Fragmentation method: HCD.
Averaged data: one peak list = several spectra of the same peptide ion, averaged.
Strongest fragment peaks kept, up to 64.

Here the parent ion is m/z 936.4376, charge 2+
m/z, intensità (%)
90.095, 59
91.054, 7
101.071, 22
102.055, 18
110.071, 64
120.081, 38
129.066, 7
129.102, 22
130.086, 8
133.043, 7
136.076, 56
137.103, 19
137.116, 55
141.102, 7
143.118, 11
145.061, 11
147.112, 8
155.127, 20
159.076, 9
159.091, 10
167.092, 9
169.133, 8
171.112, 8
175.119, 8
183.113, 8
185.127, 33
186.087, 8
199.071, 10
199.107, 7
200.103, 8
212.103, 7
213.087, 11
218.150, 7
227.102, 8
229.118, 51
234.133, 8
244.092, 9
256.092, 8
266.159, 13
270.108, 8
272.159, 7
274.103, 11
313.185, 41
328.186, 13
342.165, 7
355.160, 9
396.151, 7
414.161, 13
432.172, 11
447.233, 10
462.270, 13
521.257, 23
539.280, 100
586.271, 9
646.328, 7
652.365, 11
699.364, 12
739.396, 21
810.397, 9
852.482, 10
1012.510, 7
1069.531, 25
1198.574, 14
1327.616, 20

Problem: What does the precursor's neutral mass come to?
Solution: 1870.861 Da, from (m/z − 1.00728) × 2.

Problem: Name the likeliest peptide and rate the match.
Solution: SGETGIEEGC[Carbamidomethyl]LSIPEQR[Label:13C(6)15N(4)] - 0.99

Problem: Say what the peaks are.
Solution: y4+ = 539.280; y2+ = 313.185; y1+ = 185.127; y9+ = 1069.531; imm Q = 101.071; y6+ = 739.396; y11+ = 1327.616; imm E = 102.055; y10+ = 1198.574; b5-H2O+ = 414.161; b3+ = 274.103; b5+ = 432.172; b2+ = 145.061; y5+ = 652.365; y7+ = 852.482; PEQ internal = 355.160; b3-H2O+ = 256.092; imm C(cam) = 133.043; y8+ = 1012.510; TGI internal = 272.159

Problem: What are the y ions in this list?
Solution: y1, y2, y4, y5, y6, y7, y8, y9, y10 and y11.